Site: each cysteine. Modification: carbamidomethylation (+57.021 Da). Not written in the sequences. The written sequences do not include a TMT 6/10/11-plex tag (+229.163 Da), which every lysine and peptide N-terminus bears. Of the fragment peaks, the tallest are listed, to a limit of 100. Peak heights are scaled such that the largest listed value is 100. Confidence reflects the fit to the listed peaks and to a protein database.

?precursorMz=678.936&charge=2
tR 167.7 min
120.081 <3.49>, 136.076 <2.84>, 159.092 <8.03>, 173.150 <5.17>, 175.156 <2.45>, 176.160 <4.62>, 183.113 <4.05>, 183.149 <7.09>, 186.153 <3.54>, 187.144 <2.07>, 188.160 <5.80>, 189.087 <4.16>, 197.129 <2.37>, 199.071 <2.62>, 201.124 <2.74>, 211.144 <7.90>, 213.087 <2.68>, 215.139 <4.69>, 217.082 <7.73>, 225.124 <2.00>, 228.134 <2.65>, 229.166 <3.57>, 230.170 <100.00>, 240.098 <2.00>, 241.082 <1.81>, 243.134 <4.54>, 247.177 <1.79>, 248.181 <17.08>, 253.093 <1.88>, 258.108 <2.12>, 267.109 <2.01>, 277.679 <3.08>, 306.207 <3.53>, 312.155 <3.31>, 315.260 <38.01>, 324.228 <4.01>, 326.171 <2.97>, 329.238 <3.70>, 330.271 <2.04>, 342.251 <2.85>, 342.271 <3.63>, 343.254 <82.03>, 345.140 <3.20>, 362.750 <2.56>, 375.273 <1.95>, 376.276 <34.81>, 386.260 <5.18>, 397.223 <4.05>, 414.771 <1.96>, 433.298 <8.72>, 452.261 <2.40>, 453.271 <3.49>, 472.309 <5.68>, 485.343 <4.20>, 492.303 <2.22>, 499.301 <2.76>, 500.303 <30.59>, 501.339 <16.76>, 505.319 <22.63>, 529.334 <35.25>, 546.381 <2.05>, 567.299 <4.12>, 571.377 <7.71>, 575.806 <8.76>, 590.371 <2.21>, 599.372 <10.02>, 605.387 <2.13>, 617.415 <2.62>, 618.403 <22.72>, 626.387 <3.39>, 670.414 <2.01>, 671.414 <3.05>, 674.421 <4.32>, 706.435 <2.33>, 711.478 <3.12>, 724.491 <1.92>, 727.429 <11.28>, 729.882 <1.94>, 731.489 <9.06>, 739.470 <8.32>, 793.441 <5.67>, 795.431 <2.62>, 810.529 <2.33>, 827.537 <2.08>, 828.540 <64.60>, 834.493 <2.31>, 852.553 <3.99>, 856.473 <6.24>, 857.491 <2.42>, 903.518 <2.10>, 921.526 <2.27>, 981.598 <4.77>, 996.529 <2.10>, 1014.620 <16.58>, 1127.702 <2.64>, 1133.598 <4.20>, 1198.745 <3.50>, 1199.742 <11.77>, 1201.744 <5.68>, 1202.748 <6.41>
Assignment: LWPLLEK - moderate; else LWPLIEK - very weak
Labelled peaks for the leading candidate: 230.170 = cleaved tag | 343.254 = b1 | 828.540 = y5 | 315.260 = a1 | 529.334 = b2 | 376.276 = y1 | 618.403 = y3 | 505.319 = y2 | 501.339 = a2 | 1014.620 = y6 | 731.489 = y4 | 739.470 = b4 | 159.092 = imm(W) | 211.144 = int. PL | 183.149 = int. PL-28 | 981.598 = b6 | 215.139 = int. LE-28 | 243.134 = int. LE | 397.223 = int. WPL | 324.228 = int. PLL | 852.553 = b5 | 453.271 = int. PLLE | 626.387 = b3 | 711.478 = a4 | 499.301 = y6-17^2 | 810.529 = y5-18 | 225.124 = int. LE-18 | 414.771 = y5^2

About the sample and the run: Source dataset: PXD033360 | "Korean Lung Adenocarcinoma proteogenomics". Derived from Homo sapiens. Conditions of this sample: material: lung tissue; clinical group: never-smoker lung adenocarcinoma without EGFR or ALK alteration; extract: tryptic peptides, high-pH reversed-phase fraction, global proteome; fraction: 6. The proteins underwent trypsin digestion. How were the spectra acquired? On Q Exactive, using HCD.